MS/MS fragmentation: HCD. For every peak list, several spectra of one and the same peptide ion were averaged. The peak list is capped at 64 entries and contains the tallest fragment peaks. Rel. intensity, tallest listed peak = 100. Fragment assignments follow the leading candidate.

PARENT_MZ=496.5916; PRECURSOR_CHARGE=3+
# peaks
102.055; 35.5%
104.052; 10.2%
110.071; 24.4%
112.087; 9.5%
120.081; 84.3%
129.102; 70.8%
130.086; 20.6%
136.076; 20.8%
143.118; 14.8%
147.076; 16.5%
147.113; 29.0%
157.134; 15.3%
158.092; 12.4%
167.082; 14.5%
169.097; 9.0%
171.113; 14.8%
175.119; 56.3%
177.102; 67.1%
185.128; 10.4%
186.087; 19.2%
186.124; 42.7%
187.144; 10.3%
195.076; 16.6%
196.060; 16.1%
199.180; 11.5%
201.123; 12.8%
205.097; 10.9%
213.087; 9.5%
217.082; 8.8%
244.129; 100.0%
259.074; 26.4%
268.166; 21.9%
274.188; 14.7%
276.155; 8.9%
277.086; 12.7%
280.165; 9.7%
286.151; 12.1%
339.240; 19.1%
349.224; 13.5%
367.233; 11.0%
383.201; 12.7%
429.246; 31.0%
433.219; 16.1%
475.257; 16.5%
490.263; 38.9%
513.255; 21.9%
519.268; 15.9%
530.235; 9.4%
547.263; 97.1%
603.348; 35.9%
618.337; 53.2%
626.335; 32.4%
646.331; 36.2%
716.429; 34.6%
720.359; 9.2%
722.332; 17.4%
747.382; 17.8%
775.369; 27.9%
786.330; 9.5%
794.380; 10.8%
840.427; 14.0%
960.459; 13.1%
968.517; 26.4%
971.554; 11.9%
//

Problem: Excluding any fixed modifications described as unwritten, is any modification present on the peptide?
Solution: Modifications to report: none.

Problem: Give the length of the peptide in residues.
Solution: The peptide is 13 residues long.

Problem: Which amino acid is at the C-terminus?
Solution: The residue is glutamine (Q).

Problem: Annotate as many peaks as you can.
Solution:
102.055 → imm(E)
112.087 → imm(R-NH3)
120.081 → imm(F)
147.076 → y1
244.129 → y2
286.151 → b2
429.246 → y4
433.219 → b3
519.268 → y10-H2O++
530.235 → b4-NH3
547.263 → b4
618.337 → a5
646.331 → b5
747.382 → a6
775.369 → b6
960.459 → b8

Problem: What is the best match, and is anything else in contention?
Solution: REFNVEANVGKPQ (prob. 99%)

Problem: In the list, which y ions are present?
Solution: y1, y2 and y4.

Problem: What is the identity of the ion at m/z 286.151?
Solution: What appears at m/z 286.151 is b2, namely the first 2 residues (RE), charge 1+.